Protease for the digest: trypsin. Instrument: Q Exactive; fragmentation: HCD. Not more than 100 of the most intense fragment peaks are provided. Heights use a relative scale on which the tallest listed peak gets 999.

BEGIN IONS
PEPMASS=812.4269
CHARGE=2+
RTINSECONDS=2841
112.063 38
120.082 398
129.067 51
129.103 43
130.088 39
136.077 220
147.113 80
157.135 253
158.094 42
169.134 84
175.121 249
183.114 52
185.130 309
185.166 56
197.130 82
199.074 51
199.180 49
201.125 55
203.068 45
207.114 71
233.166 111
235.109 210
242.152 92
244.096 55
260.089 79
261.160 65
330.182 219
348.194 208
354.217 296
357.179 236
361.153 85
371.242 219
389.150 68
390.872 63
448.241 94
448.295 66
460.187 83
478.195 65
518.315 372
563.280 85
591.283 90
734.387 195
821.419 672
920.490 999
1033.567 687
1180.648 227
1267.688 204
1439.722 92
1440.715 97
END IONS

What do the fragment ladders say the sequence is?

From precursor m/z 812.4269 and charge 2+, the neutral mass comes to 1622.839 Da.

y series, C-terminal residue first, counted from water plus a proton (19.018):
y1 175.121: +156.103 = R
y3 371.242: +196.121 = a gap that fits P + V (order open)
y4 518.315: +147.073 = F
y6 734.387: +216.072 = a gap that fits D + T, or E + S (order open)
y7 821.419: +87.032 = S
y8 920.490: +99.071 = V
y9 1033.567: +113.077 = L/I
y10 1180.648: +147.081 = F
y11 1267.688: +87.040 = S
y13 1439.722: +172.034 = a gap that fits D + G (order open)
Delta (MH+ - last y): 184.12 = a gap that fits A + L/I (order open)

The b ions, taken from the N-terminus, build up from a proton (1.007):
b2 185.130: +184.123 = a gap that fits A + L/I (order open)
b3 242.152: +57.022 = G
b4 357.179: +115.027 = D
b6 591.283: +234.104 = a gap that fits A + Y, or F + S, or H + P (order open)

That gives {184.123}GDSFLVS{216.072}F{196.121}R; these steps do not settle the rest. Each L may be isoleucine.

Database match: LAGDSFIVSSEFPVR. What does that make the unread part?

184.123 Da is LA, whose residues add up to 184.121.
216.072 Da is SE, whose residues add up to 216.075.
196.121 Da is PV, whose residues add up to 196.121.
Peptide mass: 1622.830 Da (calculated).

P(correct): 99%
Fragment annotation: y1 at 175.121; y3 at 371.242; y4 at 518.315; y6 at 734.387; y7 at 821.419; y8 at 920.490; y9 at 1033.567; y10 at 1180.648; y11 at 1267.688; y13 at 1439.722; b2 at 185.130; b3 at 242.152; b4 at 357.179; b6 at 591.283; y1-17 at 158.094; y3-17 at 354.217; a2 at 157.135; int AG at 129.067; int PV-28 at 169.134; int PV at 197.130; int DS at 203.068; int SF-28 at 207.114; int FI-28 at 233.166; int SF at 235.109; int AGD at 244.096; int GDS at 260.089; int FI at 261.160; int SFI-18 at 330.182; int SFI at 348.194; immonium F at 120.082; y13 isotope at 1440.715